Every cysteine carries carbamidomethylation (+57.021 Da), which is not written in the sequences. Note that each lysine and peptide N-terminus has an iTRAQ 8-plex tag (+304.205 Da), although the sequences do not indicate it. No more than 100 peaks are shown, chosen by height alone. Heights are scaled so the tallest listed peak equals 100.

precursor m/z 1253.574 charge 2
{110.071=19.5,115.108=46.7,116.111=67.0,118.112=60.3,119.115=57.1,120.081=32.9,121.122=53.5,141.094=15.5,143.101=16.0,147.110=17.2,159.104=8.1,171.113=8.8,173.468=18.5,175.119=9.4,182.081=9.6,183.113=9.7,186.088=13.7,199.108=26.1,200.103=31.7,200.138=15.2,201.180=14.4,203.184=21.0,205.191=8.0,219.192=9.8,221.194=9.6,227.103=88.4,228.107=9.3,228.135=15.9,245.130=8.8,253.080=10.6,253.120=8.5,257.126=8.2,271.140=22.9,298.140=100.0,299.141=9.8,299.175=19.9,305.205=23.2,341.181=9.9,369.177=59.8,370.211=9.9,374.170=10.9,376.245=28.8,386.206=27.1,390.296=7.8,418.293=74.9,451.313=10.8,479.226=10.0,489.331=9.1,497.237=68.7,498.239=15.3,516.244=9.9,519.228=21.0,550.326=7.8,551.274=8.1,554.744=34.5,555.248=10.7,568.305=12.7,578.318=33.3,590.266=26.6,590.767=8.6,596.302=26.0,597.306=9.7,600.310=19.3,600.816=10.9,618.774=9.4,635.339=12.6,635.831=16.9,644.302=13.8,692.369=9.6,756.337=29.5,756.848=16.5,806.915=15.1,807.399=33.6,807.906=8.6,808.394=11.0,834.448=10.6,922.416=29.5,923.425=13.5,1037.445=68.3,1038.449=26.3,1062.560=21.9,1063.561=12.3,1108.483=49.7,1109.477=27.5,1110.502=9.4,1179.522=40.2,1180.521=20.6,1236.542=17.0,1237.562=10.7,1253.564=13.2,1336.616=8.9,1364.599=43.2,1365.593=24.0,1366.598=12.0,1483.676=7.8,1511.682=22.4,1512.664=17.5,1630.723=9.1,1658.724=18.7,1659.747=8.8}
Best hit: LCGGDDDAAGQFFPEAAQVAY
Certainty: very strong, 99%
Elemental formula: C103[13C]7H160N27[15N]O37S
Bonds covered: 16 of 20
Peptide ends: one end was not made by the enzyme
Order taken from the database: P14-A16, A17-V19
Annotated peaks:
y1: 182.08
y2: 253.12
y5: 551.27
b1: 418.29
b2: 578.32
b3: 635.34
b4: 692.37
b5: 807.40
b6: 922.42
b7: 1037.45
b8: 1108.48
b9: 1179.52
b10: 1236.54
b11: 1364.60
b12: 1511.68
b13: 1658.72
a1: 390.30
a2: 550.33
a12: 1483.68
int. AAG: 200.10
int. AGQ: 257.13
int. AAQ: 271.14
int. PEA: 298.14
int. PEAA: 369.18
int. FPE: 374.17
int. PEAAQ: 497.24
int. PEAAQV: 596.30
tag reporter: 115.11
tag reporter: 116.11
tag reporter: 118.11
tag reporter: 119.12
tag reporter: 121.12
int. PEA isotope: 299.14
int. PEAAQ isotope: 498.24
int. PEAAQV isotope: 597.31
b6 isotope: 923.43
b7 isotope: 1038.45
b9 isotope: 1180.52
b11 isotope: 1365.59
b11 2nd isotope: 1366.60

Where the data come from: Taxon: Sus scrofa domesticus. Experimental condition: run type: fraction series; strain: Duroc x Landrace x Large White crossbred; material: longissimus dorsi skeletal muscle; multiplexed diets: control (1.31% lysine), lysine deficiency (0.83% lysine), lysine rescue, pooled reference; fraction: 10. Proteins were cut into peptides with trypsin. The instrument in this experiment was Orbitrap Fusion; ions were fragmented by HCD.